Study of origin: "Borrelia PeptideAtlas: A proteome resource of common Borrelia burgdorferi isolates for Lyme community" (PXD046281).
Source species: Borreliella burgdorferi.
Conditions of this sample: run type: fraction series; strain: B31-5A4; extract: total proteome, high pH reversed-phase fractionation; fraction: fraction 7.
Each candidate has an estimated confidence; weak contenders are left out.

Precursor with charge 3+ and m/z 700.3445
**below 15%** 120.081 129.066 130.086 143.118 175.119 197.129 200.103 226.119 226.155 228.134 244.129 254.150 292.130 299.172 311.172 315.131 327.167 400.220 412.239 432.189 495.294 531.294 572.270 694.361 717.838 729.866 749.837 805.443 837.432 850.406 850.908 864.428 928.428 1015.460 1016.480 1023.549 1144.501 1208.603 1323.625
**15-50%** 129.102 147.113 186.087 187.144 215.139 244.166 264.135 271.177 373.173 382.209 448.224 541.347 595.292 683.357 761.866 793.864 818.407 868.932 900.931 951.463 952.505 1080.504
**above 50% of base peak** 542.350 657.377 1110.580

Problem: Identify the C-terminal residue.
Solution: It is lysine (K).

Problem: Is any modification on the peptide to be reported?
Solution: Yes, it bears oxidation on M14 and oxidation on M18.

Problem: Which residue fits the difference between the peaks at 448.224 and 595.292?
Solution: The gap is 147.068, which matches phenylalanine (F), residue mass 147.068.

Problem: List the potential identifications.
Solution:
1. AGGLTIAQDKESSM(ox)VFGM(ox)PK (99%)

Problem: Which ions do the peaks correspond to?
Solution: imm. F = 120.081, b2 = 129.066, y1-18 = 129.102, y1-17 = 130.086, y1 = 147.113, b3 = 186.087, y2-18 = 226.155, internal GGL = 228.134, y2 = 244.166, a4 = 271.177, b4 = 299.172, internal AQD = 315.131, internal DKE = 373.173, b5-18 = 382.209, b5 = 400.220, y4 = 448.224, b6-18 = 495.294, y5-64 = 531.294, y5 = 595.292, y6 = 694.361, y13-17^2 = 749.837, y14-64^2 = 761.866, y14^2 = 793.864, y15-64^2 = 818.407, y15^2 = 850.406, y15^2+i = 850.908, y8-64 = 864.428, y16-64^2 = 868.932, y16^2 = 900.931, y8 = 928.428, y9-64 = 951.463, y9 = 1015.460, y9+i = 1016.480, y10-64 = 1080.504, y10 = 1144.501, y11-64 = 1208.603, y12-64 = 1323.625